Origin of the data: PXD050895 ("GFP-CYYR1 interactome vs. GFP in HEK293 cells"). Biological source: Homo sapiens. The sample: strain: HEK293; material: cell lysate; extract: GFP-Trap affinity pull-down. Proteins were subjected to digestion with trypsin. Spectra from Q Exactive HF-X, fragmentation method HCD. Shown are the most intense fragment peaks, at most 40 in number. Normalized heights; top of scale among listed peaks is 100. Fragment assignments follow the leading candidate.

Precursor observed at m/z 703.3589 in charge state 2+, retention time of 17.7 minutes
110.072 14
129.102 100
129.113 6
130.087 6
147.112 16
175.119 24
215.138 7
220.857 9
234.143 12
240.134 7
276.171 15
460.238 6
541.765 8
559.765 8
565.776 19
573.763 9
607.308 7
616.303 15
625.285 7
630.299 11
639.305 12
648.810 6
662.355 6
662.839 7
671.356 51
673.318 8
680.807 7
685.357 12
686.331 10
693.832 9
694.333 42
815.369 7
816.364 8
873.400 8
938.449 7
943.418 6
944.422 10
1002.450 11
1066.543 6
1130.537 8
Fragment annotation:
  147.112 y1
  673.318 y5
  873.400 y7
  1002.450 y8
  1130.537 y9
  565.776 y9²⁺
  639.305 y10²⁺
  276.171 b2
  573.763 b9²⁺
  630.299 b10²⁺
  129.102 y1-H2O
  130.087 y1-NH3
  938.449 y8-CH4SO
  1066.543 y9-CH4SO
  607.308 y10-CH4SO²⁺
  671.356 parent-CH4SO²⁺
  110.072 immonium H
Ranked matches:
  KFKEAEEM[Oxidation]HIK (confidence 99%)
Modified residues: oxidation on M8; Error: -2.8 ppm; Share of listed intensity explained: 56%; Bonds covered: 7 of 10; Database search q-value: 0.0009; Protein match: Amyloid protein-binding protein 2 (APPBP2, Q92624); Protein positions: 444-454; Organism: Homo sapiens; Neutral mass: 1404.703 Da; Order taken from the database: A5-E6, E7-H9